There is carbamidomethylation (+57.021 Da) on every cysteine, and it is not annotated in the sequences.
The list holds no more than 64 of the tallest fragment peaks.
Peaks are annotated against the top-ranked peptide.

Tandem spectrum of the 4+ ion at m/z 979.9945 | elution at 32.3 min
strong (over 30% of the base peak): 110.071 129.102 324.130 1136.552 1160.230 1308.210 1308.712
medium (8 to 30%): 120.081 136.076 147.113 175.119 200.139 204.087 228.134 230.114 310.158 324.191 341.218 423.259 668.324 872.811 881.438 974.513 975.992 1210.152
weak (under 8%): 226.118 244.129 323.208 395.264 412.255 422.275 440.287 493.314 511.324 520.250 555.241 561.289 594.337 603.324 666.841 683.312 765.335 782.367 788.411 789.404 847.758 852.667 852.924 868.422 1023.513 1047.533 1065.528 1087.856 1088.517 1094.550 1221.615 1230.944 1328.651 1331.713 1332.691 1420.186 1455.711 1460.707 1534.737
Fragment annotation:
147.113 y1
666.841 y11(2+)
1534.737 y13
228.134 b2
341.218 b3
440.287 b4
511.324 b5
129.102 y1-H2O
323.208 b3-H2O
324.191 b3-NH3
422.275 b4-H2O
423.259 b4-NH3
493.314 b5-H2O
1221.615 b13-H2O
200.139 a2
226.118 internal-APG
230.114 internal-AGT
110.071 imm. H
120.081 imm. F
Ranked matches:
1. QVLVAPGNAGTACSEKISNTAISISDHTALAQFCKEK [strong, 90%]
Modifications: only the fixed ones | Calculated monoisotopic mass: 3915.9459 Da | Precursor error: +0.8 ppm | Protein match: Trifunctional purine biosynthetic protein adenosine-3 (GART, P22102) | Measured neutral mass: 3915.949 Da | Order not fixed by the main ion series: Q1-V2, P6-I24, S25-D26, H27-E36

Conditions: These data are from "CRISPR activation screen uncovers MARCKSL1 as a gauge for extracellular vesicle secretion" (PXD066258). Derived from Homo sapiens. Proteins were subjected to digestion with trypsin. The peptide ions were fragmented by HCD.